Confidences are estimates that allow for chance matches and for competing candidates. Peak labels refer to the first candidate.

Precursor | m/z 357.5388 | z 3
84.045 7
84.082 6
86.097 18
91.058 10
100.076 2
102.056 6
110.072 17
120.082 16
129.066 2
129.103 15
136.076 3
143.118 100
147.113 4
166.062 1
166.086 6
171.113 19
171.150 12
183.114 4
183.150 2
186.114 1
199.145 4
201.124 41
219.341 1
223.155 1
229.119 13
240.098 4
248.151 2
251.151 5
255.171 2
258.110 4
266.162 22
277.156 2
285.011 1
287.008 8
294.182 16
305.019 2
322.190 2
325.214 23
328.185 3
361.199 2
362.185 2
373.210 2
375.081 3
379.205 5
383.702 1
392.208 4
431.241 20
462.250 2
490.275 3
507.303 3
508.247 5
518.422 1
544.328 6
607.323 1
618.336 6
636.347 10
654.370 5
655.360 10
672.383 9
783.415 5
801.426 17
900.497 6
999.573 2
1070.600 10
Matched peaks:
m/z 166.086: y1 +F
m/z 294.182: y2 +K
m/z 431.241: y3 +H
m/z 544.328: y4 +I
m/z 672.383: y5 +Q
m/z 801.426: y6 +E
m/z 900.497: y7 +V
m/z 999.573: y8 +V
m/z 171.113: b2 +AV
m/z 277.156: y2-NH3
m/z 655.360: y5-NH3
m/z 328.185: y5-NH3++
m/z 783.415: y6-H2O
m/z 392.208: y6-H2O++
m/z 143.118: a2
m/z 1070.600: precursor
m/z 171.150: int. VV-CO
m/z 199.145: int. VV
m/z 201.124: int. VE-CO
m/z 223.155: int. IH-CO
m/z 229.119: int. VE
m/z 240.098: int. EQ-H2O
m/z 251.151: int. IH
m/z 258.110: int. EQ
m/z 266.162: int. HK
m/z 507.303: int. QIHK
m/z 84.045: imm. E-H2O
m/z 84.082: imm. K-NH3
m/z 86.097: imm. L/I
m/z 102.056: imm. E
m/z 110.072: imm. H
m/z 120.082: imm. F
Proposed peptide: AVVEQIHKF, 99%
Formula: C50H79N13O13
Calculated monoisotopic mass: 1069.5920 Da
Error: +2.4 ppm
Explained intensity: 75%
Bond coverage: 8 of 8
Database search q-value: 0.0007
From protein: Phosphatidylinositol 3-kinase catalytic subunit type 3 (PIK3C3, Q8NEB9)
Protein's organism: Homo sapiens
Order not shown by the fragments: none

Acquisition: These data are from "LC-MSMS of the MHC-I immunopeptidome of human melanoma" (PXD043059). The material is from Homo sapiens. Conditions of this sample: extract: MHC class I immunoprecipitated peptides. A protease was not used on the sample before the peptides were measured. The experiment used orbitrap as its mass spectrometer.